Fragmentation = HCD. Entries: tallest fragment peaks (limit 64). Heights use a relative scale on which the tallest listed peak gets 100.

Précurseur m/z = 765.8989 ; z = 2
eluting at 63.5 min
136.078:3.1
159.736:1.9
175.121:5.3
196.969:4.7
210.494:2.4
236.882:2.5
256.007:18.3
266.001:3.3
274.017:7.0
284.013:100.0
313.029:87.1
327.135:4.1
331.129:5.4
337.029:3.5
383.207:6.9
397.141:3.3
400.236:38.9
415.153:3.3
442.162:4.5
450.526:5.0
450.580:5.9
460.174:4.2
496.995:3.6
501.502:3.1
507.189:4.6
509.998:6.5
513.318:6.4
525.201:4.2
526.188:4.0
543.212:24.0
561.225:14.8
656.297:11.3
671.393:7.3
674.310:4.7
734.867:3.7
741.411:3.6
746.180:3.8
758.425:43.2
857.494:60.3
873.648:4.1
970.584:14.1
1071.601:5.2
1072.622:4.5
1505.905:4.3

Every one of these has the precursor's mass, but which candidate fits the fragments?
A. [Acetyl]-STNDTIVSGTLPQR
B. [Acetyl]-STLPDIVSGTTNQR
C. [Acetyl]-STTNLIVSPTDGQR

Option A. Looking at matched b and y ions, we get 10 for A, 1 for B and 1 for C.

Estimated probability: 99%
Assigned peaks: y1 at 175.121, b3-H2O at 327.135, int(TND) at 331.129, y3-NH3 at 383.207, y3 at 400.236, b4-H2O at 442.162, b4 at 460.174, y4 at 513.318, b5-H2O at 543.212, b5 at 561.225, b6-H2O at 656.297, y6 at 671.393, b6 at 674.310, y7 at 758.425, y8 at 857.494, y9 at 970.584